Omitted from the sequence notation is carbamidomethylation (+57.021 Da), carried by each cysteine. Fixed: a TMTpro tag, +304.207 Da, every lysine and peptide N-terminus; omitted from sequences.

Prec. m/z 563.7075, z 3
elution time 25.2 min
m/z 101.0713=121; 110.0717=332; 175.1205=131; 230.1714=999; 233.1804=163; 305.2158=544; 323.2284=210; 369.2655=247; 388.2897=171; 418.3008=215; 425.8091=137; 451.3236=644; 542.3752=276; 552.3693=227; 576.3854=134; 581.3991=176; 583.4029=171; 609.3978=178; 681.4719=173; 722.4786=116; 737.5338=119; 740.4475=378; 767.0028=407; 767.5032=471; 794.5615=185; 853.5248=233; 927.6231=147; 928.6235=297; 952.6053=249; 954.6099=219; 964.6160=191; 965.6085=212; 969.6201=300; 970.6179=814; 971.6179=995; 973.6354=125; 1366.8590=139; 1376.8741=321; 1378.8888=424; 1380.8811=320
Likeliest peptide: KVLSTTK
Chance of being right: 60%
Alternatives: KVISTTK 30%
Observed mass: 1688.101 Da
Assignments for the first candidate:
m/z 101.0713=121 ?; 110.0717=332 ?; 175.1205=131 ?; 230.1714=999 ?; 233.1804=163 ?; 305.2158=544 cleaved tag; 323.2284=210 ?; 369.2655=247 b1 2+; 388.2897=171 ?; 418.3008=215 ?; 425.8091=137 ?; 451.3236=644 y1; 542.3752=276 ?; 552.3693=227 y2; 576.3854=134 ?; 581.3991=176 ?; 583.4029=171 ?; 609.3978=178 ?; 681.4719=173 ?; 722.4786=116 ?; 737.5338=119 ?; 740.4475=378 y4; 767.0028=407 ?; 767.5032=471 ?; 794.5615=185 ?; 853.5248=233 y5; 927.6231=147 ?; 928.6235=297 ?; 952.6053=249 y6; 954.6099=219 ?; 964.6160=191 ?; 965.6085=212 ?; 969.6201=300 ?; 970.6179=814 ?; 971.6179=995 ?; 973.6354=125 ?; 1366.8590=139 ?; 1376.8741=321 ?; 1378.8888=424 ?; 1380.8811=320 ?

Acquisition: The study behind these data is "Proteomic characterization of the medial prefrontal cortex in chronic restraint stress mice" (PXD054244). Species: Mus musculus. Experimental condition: material: medial prefrontal cortex. Peptides were generated by digestion with trypsin. The data come from Orbitrap Fusion Lumos.